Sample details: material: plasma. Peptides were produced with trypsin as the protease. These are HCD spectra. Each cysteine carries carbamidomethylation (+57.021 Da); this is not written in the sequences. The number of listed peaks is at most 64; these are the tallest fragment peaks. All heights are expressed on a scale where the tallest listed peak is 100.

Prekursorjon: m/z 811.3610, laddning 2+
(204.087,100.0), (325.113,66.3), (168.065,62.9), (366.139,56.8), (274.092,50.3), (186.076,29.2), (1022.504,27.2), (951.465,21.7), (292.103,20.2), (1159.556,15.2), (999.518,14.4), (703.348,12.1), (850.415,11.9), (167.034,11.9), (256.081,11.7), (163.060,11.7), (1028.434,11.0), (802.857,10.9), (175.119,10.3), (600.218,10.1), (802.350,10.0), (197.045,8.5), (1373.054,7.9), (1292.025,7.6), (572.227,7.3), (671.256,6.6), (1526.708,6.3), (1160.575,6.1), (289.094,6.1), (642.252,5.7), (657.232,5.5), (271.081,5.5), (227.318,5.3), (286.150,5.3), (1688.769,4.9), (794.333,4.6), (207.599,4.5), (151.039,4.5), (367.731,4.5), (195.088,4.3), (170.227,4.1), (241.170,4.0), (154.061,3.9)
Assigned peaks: 175.119 (y(1) +R) | 703.348 (y(7)) | 850.415 (y(8) +F) | 951.465 (y(9) +T) | 1022.504 (y(10) +A) | 1159.556 (y(11) +H) | 600.218 (b(5)) | 671.256 (b(6) +A) | 286.150 (y(2)-17) | 572.227 (a(5)) | 802.350 (prec-18^2) | 802.857 (prec-18^2 isotope)
Putative IDs:
1. SSCQHATFGTNGAQR [high]
Modifications: only the fixed ones; Chemical formula: C64H100N24O24S; Precursor error: +0.7 ppm; Share of listed intensity explained: 21%; Bond coverage: 6 of 14; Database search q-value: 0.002; Neutral mass: 1620.707 Da; Residues whose order the peaks leave open: S1-Q4, G9-Q14